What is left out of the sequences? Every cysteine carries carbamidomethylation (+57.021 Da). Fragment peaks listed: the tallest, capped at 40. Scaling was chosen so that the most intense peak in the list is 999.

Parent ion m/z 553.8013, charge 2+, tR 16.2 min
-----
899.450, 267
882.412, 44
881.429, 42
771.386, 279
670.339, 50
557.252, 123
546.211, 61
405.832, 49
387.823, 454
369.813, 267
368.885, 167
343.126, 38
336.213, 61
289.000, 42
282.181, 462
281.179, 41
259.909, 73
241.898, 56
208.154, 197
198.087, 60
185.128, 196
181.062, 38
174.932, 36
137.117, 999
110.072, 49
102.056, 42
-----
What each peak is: y1 +R(+10) (185.128) | y4 +ENE (557.252) | y5 +L (670.339) | y6 +T (771.386) | y7 +Q (899.450) | b2 +AK(+8) (208.154) | b3 +Q (336.213) | y7-H2O (881.429) | y7-NH3 (882.412) | imm(E) (102.056)
Possible identities:
1. AK(+8)QTLENER(+10), 99%
Elemental formula: C32[13C]12H77N9[15N]6O17; Precursor mass error: +3.1 ppm; Cleavages seen: 5 of 8; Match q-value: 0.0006; Neutral mass: 1105.588 Da

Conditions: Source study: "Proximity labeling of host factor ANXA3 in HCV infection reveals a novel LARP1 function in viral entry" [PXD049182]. Experimental condition: organism: Homo sapiens; hepatitis C virus; strain: Huh7.5; material: cell lysate streptavidin pull-down; extract: biotinylated proteins, streptavidin enrichment, in-gel trypsin digest. The digesting enzyme was trypsin. Mass spectrometer Q Exactive, fragmentation HCD.